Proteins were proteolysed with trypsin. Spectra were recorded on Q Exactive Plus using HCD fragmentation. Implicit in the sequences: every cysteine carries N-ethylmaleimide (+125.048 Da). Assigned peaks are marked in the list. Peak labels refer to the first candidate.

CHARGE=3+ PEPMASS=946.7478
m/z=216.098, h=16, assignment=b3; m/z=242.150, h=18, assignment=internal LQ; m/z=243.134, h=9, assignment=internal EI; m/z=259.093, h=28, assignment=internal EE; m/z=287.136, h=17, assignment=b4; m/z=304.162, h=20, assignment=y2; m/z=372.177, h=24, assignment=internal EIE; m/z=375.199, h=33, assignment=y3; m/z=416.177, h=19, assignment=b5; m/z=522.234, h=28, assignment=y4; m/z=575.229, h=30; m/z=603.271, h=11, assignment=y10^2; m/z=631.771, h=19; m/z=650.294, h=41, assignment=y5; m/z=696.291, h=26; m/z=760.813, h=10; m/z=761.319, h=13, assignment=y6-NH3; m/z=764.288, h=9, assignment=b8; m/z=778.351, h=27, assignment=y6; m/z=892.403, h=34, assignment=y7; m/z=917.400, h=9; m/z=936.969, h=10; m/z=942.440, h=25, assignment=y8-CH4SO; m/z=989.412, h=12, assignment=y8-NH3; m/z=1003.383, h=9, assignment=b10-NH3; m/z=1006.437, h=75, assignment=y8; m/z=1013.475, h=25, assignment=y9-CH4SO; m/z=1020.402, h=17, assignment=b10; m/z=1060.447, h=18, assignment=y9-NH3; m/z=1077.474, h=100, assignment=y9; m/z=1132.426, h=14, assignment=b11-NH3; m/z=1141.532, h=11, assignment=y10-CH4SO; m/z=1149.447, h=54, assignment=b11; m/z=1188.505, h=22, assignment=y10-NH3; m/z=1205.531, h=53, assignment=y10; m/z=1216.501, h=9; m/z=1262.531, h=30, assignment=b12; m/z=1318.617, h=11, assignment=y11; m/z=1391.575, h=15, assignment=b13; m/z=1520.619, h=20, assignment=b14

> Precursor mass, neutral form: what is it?
Taking the proton mass 1.00728 off the m/z and then multiplying by 3 gives 2837.222 Da.

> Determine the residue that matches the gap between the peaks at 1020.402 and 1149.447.
The gap equals 129.045 and corresponds to glutamate (E), which has a residue mass of 129.043.

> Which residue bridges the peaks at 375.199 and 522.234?
The match is methionine (M) with oxidation: gap 147.035, residue mass 147.035.

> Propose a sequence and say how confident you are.
* SAGAESNM[Oxidation]QQEIEELQANNQQM[Oxidation]AER, 0.99